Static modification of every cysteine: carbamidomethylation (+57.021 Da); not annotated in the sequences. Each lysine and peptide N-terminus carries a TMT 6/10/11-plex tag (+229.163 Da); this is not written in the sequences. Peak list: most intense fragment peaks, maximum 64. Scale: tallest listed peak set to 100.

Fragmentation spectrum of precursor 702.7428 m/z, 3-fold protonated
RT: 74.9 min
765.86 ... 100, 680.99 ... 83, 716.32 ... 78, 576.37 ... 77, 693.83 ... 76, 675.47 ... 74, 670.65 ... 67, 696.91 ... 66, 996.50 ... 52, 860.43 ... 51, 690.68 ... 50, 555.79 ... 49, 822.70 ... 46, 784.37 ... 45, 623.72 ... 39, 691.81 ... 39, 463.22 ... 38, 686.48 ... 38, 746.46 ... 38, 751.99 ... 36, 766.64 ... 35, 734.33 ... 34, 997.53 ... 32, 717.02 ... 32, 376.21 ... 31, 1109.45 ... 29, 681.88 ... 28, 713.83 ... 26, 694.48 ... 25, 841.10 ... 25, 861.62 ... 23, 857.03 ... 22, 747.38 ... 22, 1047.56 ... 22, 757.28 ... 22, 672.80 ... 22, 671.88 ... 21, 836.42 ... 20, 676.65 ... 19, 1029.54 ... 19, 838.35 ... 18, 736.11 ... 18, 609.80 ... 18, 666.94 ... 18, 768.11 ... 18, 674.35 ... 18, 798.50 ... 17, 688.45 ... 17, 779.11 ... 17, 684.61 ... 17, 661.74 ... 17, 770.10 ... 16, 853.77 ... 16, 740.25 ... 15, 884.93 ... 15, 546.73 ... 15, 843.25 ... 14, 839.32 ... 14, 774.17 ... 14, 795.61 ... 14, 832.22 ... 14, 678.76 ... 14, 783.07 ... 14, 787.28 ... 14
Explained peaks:
| m/z | ion |
|---|---|
| 376.21 | y1+ |
| 463.22 | y2+ |
| 576.37 | y3+ |
| 675.47 | y4+ |
| 746.46 | y5+ |
| 860.43 | y6+ |
| 661.74 | y10++ |
| 783.07 | y12++ |
| 784.37 | b5+ |
| 996.50 | b7+ |
| 623.72 | b9++ |
| 680.99 | b10++ |
| 716.32 | b11++ |
| 765.86 | b12++ |
| 822.70 | b13++ |
| 857.03 | b14-H2O++ |
| 555.79 | y8++ or b8++ |
| 696.91 | precursor-H2O+++ |
| 676.65 | y4+ isotope |
| 747.38 | y5+ isotope |
| 861.62 | y6+ isotope |
Candidate sequences:
  LAQQNPDLHNAVLSK (99%)
Chemical formula: C87[13C]8H158N24[15N]2O27 | Calculated monoisotopic mass: 2105.1999 Da | Share of listed intensity explained: 48% | Bonds covered: 9 of 14 | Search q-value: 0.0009 | Taxon: Homo sapiens | Measured neutral mass: 2105.207 Da | Order taken from the database: L1-Q3, Q4-N5, P6-D7, L8-H9

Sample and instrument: The sample analysed here came from Homo sapiens. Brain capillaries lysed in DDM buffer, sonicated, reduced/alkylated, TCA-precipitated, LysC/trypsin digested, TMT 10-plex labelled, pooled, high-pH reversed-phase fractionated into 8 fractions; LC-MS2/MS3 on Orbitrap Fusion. Proteolysis: trypsin. Setup: Orbitrap Fusion, CID. Fragment tolerance: 0.5 m/z.